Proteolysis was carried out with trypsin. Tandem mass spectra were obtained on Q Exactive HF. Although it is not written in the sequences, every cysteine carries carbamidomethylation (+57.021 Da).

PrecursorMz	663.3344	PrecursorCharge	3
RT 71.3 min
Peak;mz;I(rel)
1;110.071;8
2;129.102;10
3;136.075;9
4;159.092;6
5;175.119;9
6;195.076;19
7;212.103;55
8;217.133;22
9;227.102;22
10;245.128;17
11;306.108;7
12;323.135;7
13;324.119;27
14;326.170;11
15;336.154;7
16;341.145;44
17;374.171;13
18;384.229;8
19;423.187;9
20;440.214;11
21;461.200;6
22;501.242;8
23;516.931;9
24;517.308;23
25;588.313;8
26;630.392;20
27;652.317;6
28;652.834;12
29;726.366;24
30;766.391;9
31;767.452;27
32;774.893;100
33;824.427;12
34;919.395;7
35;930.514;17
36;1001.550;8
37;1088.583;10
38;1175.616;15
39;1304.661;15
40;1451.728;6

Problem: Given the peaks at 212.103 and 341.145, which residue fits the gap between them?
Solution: Measured gap 129.042 versus residue mass 129.043: a match to glutamate (E).

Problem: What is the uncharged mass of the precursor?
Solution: By the relation M = (m/z − 1.00728) × 3, M is 1986.981 Da.

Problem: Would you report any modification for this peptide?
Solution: The answer is no.

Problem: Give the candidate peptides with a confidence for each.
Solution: NPEVPFESSAYHISALAR (almost certain)

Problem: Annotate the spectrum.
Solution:
y1: 175.12
y5: 517.31
y6: 630.39
y7: 767.45
y7(2+): 384.23
y8: 930.51
y9: 1001.55
y10: 1088.58
y11: 1175.62
y11(2+): 588.31
y12: 1304.66
y12(2+): 652.83
y13: 1451.73
y13(2+): 726.37
y14(2+): 774.89
y15(2+): 824.43
b2: 212.10
b3: 341.15
b4: 440.21
b2-NH3: 195.08
b3-H2O: 323.14
b3-NH3: 324.12
b4-NH3: 423.19
int. PF-CO: 217.13
int. PE: 227.10
int. PF: 245.13
int. PEV: 326.17
int. PFE: 374.17
int. PFES: 461.20
int. YHIS: 501.24
imm. H: 110.07
imm. Y: 136.08